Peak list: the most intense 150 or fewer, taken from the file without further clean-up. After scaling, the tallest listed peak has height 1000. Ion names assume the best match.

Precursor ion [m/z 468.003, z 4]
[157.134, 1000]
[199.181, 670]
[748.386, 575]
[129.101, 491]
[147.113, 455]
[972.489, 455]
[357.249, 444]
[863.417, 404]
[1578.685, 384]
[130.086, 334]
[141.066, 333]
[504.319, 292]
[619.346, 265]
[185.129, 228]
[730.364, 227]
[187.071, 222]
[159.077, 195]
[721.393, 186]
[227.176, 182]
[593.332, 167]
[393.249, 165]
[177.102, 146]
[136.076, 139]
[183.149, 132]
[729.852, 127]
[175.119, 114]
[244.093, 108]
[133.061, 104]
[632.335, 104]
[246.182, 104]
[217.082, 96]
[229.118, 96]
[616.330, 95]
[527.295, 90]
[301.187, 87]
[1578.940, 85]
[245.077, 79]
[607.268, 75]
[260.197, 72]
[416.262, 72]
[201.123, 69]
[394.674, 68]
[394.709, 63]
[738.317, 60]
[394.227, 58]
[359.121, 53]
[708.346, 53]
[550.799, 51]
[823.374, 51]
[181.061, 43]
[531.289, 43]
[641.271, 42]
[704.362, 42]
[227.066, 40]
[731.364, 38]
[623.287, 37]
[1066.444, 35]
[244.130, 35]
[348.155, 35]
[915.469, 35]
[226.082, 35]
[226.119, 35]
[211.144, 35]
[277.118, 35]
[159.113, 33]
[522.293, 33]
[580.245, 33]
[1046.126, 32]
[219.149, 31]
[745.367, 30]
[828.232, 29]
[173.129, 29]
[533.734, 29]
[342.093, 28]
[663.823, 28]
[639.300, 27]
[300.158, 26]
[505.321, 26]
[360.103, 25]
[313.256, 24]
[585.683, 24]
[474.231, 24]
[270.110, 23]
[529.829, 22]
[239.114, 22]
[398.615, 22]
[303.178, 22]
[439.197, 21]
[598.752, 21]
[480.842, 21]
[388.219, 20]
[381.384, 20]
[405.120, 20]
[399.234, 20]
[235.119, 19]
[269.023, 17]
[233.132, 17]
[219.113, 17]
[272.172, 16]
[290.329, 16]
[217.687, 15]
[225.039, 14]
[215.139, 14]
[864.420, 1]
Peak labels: 199.181 is a2, 129.101 is y1-18, 147.113 is y1, 972.489 is y9, 130.086 is y1-17, 730.364 is b14-17^2, 721.393 is y6, 227.176 is b2, 593.332 is y5, 393.249 is y3, 729.852 is y13^2, 246.182 is y2, 359.121 is internal DQD, 550.799 is y10^2, 704.362 is y6-17, 348.155 is internal AEF, 915.469 is y8, 522.293 is y4, 663.823 is y12-17^2, 300.158 is internal AID
Assignment: LLAIDQDKGGHQAEFVK
Match probability: 99%
Modifications: none | Theoretical neutral mass: 1867.9792 Da | Share of listed intensity explained: 33% | Bond coverage: 11 of 16 | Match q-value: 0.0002 | From protein: Alpha-galactosidase (NAGAL, G4VLE3) | Protein's organism: Schistosoma mansoni | Precursor neutral mass: 1867.983 Da | Order taken from the database: A3-I4, D5-D7, G10-H11
Further peaks fit a co-eluting peptide: ADEDFPIK, charge 2, m/z 467.73; its peaks: 187.071 is b2, 260.197 is y2, 357.249 is y3, 504.319 is y4, 619.346 is y5, 748.386 is y6, 863.417 is y7

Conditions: The sample comes from Schistosoma mansoni. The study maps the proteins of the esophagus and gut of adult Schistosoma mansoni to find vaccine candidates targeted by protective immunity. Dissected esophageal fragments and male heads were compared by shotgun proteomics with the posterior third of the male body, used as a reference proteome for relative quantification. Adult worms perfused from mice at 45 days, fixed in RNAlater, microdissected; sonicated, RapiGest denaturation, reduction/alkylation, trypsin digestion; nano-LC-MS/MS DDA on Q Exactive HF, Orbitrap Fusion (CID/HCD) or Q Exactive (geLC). Sample conditions: material: esophageal fragment; time: adult, 45 days after mouse infection. The proteins underwent trypsin digestion.